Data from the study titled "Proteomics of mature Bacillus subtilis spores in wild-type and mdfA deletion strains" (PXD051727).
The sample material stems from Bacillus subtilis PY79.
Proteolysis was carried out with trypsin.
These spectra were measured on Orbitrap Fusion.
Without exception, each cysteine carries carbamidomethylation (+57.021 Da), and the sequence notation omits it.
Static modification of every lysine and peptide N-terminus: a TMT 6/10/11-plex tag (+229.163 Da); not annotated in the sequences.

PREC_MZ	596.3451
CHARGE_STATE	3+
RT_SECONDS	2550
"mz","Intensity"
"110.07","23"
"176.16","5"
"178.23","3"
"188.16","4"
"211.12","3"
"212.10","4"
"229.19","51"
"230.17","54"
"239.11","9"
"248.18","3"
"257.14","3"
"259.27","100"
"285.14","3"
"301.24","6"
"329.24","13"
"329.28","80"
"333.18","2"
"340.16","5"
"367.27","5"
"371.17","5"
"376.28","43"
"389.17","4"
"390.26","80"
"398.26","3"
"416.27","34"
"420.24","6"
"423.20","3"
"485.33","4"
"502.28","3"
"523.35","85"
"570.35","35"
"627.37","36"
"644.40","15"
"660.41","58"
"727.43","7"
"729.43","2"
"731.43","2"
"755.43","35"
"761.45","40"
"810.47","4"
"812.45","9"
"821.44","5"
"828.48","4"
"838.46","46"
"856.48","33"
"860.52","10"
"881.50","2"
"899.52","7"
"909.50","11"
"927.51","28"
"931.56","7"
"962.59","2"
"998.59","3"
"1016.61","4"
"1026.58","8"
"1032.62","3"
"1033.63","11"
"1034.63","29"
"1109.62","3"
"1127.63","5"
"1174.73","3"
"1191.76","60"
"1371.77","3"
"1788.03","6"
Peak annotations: 523.35 [y2]; 660.41 [y3]; 230.17 [whole tag]; 838.46 [b7-H2O]; 376.28 [y1]; 761.45 [y4]; 627.37 [b5]; 570.35 [b4]; 755.43 [b6]; 416.27 [b2]; 856.48 [b7]; 927.51 [b8]; 110.07 [imm H]; 329.24 [b1]; 909.50 [b8-H2O]; 860.52 [y5]; 239.11 [internal TH]; 1026.58 [b9]; 899.52 [a8]; 931.56 [y6]; 727.43 [a6]; 301.24 [a1]; 340.16 [internal PGGQ]; 1127.63 [b10]; 828.48 [a7]; 485.33 [a3]; 212.10 [internal PGG]; 285.14 [internal HF]; 1371.77 [y11]; 398.26 [b2-H2O]; 211.12 [internal TH-CO]; 1032.62 [y7]; 1109.62 [b10-H2O]; 257.14 [internal HF-CO]; 998.59 [a9]
Rank 1: VSPGGQTAVTHFK
Match confidence: 0.99
Next best: nothing close
Mods: only the fixed ones; Precursor mass error: -0.5 ppm; Cleavages seen: 11 of 12; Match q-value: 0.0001; Residues the ladder does not order: P3-G4